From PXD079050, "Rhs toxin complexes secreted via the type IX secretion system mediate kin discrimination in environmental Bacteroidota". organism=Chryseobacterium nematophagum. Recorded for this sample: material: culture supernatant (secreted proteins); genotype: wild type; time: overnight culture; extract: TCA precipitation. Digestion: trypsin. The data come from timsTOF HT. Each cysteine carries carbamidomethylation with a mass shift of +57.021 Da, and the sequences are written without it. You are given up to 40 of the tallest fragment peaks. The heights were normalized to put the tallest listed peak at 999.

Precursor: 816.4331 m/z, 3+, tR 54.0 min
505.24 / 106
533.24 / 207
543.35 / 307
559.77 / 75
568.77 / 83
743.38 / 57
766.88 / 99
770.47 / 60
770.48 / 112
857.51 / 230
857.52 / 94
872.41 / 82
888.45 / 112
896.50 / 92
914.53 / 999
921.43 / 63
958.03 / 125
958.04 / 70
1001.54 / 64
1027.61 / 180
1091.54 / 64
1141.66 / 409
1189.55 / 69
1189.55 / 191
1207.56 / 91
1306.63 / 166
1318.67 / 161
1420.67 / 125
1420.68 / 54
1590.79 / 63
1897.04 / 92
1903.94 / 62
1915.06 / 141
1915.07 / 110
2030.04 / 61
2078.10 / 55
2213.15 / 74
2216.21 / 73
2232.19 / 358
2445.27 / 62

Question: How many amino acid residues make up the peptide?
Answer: It has 23 residues.

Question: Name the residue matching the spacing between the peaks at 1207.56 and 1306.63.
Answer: The difference is 99.07, which corresponds to valine (V), residue mass 99.07.

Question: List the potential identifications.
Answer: TNPGYPIEYTAVNIGSNLPVTVK (prob. 99%)

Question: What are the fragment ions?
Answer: 505.24: a5, 533.24: b5, 543.35: y5, 743.38: b7, 770.48: y7, 857.51: y8, 872.41: b8, 914.53: y9, 958.03: y18++, 1027.61: y10, 1141.66: y11, 1189.55: b11-H2O, 1207.56: b11, 1306.63: b12, 1420.67: b13, 1590.79: b15, 1897.04: y18-H2O, 1915.06: y18, 2078.10: y19, 2232.19: y21

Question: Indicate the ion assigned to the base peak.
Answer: The ion y9 accounts for m/z 914.53: the last 9 residues (GSNLPVTVK), charge 1+.

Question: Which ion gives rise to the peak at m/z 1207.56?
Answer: The ion observed at m/z 1207.56 is b11. It represents the first 11 residues (TNPGYPIEYTA), charge 1+.